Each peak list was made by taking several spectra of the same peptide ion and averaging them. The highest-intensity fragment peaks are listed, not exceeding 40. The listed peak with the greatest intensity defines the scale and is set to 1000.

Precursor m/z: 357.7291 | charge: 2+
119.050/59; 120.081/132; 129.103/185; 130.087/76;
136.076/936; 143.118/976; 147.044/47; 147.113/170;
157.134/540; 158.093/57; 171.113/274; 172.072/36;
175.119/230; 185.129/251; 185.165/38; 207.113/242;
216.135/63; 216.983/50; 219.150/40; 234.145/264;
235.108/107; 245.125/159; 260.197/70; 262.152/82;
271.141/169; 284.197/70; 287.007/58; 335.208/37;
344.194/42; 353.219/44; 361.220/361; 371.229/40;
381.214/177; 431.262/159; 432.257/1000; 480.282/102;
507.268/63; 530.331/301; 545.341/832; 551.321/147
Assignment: ALVGNLK (confidence 0.98)
Monoisotopic mass: 713.4436 Da
Bond coverage: 4 of 6
Protein match: Uncharacterized protein YggN (yggN, P0ADS9)
Protein positions: 233-239
Species: Escherichia coli
Order taken from the database: A1-L2, G4-N5
Annotation:
157.134 a2
530.331 y5
185.129 b2
129.103 y1-H2O
147.113 y1
271.141 int VGN
431.262 y4
551.321 b6-NH3
130.087 y1-NH3
260.197 y2
284.197 b3
216.135 y4(2+)

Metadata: The sample derives from Escherichia coli. Fragmentation type: HCD.